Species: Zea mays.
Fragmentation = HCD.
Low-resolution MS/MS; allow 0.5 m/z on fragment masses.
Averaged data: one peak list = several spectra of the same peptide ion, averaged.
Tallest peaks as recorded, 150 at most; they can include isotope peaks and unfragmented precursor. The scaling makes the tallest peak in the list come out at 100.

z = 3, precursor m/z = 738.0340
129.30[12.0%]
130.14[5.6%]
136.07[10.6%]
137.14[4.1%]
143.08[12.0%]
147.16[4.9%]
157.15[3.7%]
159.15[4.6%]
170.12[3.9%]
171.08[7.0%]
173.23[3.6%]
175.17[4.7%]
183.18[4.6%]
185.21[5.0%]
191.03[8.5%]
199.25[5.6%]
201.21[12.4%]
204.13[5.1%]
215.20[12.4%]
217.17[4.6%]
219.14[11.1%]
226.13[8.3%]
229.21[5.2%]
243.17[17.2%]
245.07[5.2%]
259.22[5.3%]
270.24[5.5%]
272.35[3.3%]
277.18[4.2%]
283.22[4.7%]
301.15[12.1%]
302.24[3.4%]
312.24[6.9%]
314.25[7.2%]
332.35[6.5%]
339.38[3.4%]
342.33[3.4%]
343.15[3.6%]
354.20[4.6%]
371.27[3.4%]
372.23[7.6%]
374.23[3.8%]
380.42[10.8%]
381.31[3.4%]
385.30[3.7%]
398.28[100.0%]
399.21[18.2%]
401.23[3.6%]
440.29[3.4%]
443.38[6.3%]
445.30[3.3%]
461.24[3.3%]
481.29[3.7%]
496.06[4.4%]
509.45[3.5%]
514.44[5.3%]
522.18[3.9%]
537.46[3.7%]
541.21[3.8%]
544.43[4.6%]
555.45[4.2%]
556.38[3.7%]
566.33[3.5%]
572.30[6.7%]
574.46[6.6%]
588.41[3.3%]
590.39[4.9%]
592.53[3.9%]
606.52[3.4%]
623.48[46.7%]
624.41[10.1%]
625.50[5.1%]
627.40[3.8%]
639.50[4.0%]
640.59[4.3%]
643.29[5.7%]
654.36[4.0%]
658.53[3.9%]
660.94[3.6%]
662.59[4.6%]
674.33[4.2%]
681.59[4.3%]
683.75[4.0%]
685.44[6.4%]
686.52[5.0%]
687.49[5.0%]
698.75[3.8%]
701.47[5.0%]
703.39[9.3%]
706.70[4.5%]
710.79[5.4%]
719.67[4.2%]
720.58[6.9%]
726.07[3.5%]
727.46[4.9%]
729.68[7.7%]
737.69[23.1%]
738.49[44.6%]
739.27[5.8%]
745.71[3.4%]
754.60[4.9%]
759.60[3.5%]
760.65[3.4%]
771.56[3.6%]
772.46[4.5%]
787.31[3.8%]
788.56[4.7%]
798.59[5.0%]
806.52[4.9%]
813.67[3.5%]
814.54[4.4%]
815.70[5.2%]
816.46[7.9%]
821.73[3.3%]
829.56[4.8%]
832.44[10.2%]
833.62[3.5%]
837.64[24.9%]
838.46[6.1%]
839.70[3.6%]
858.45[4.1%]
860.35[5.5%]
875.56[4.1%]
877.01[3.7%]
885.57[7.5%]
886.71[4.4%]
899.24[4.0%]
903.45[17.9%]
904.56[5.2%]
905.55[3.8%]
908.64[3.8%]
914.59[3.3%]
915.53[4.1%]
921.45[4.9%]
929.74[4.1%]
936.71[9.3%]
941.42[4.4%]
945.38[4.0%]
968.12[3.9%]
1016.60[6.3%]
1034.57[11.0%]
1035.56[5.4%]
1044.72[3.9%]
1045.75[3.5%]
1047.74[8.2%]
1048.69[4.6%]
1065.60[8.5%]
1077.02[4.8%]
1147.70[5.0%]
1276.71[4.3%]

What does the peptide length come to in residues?
20 residues long.

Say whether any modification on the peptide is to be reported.
No, there is none to report.

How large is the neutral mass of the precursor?
A neutral mass of 2211.080 Da follows from (m/z − 1.00728) × 3.

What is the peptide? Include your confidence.
  SMLEELEAMLEVVDPQPPGK (prob. 99%)

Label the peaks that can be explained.
147.16: y1
204.13: y2
301.15: y3
398.28: y4
623.48: y6
837.64: y8
936.71: y9
1065.60: y10
219.14: b2
461.24: b4
703.39: b6
832.44: b7
903.45: b8
1034.57: b9
1276.71: b11
201.21: b2-H2O
314.25: b3-H2O
572.30: b5-H2O
399.21: y4 13C
624.41: y6 13C
833.62: b7 13C
838.46: y8 13C
904.56: b8 13C
1035.56: b9 13C

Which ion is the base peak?
The ion y4 accounts for m/z 398.28: the last 4 residues (PPGK), charge 1+.